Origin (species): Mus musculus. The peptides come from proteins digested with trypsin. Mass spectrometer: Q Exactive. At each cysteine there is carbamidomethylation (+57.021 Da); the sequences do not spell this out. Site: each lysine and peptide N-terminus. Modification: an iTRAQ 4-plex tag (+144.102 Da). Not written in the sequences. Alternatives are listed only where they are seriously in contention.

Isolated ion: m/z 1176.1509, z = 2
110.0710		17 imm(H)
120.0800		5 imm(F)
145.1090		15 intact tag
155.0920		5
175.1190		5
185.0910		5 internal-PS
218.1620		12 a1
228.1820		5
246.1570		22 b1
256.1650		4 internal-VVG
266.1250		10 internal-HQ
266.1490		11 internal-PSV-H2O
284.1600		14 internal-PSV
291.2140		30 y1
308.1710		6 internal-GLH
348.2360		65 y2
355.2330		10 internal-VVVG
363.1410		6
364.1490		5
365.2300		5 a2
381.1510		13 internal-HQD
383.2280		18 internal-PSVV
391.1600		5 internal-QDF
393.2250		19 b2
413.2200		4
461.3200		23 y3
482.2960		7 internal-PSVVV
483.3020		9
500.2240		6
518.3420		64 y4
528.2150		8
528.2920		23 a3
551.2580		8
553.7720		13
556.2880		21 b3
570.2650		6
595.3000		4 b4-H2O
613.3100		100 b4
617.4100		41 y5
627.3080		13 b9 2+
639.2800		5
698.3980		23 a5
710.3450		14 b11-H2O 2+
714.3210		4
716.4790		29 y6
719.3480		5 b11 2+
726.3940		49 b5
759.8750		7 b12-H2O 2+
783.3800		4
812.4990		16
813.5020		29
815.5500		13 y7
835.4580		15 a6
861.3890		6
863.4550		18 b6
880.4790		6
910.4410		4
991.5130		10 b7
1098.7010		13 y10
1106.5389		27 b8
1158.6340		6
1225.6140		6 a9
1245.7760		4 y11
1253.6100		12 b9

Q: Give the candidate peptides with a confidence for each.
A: TFYGLHQDFPSVVVVGLGK
How sure: 0.99